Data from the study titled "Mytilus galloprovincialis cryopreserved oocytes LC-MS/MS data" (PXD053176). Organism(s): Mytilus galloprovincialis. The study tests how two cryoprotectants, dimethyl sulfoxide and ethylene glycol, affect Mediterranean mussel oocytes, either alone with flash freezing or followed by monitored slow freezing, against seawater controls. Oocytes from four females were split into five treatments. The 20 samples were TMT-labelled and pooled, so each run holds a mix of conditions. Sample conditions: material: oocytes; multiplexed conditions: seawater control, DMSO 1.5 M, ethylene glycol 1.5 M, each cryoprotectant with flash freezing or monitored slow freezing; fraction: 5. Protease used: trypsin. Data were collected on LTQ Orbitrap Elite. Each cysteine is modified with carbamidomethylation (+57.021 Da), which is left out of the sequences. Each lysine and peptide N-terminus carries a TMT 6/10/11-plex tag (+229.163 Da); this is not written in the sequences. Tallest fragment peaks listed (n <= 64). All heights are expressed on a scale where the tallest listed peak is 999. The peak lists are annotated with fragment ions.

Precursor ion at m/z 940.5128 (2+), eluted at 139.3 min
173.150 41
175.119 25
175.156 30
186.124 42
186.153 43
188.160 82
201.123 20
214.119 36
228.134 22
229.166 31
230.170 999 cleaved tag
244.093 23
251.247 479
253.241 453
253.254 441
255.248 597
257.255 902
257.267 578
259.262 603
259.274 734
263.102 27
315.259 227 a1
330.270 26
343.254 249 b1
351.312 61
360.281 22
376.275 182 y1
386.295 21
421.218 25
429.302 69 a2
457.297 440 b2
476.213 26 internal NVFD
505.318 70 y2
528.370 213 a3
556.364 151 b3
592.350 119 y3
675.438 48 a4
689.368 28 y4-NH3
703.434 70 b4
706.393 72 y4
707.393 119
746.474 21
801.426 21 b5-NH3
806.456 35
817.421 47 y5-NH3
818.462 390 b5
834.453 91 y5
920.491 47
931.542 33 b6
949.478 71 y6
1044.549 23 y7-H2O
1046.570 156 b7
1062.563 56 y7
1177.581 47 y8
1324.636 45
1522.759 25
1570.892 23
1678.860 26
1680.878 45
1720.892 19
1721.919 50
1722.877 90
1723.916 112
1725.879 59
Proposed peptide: LNVFDIDQNSEK, near certain
Molecular formula: C77[13C]8H136N18[15N]2O27 | Monoisotopic mass: 1879.0093 Da | Error: +0.9 ppm | Intensity explained: 39% | Backbone bonds with an ion: 11 of 11 | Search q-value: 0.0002 | From protein: ZP domain-containing protein (MGAL_10B052630, A0A8B6FDI6) | Protein positions: 516-527 | Protein's organism: Mytilus galloprovincialis | Order not fixed by the main ion series: none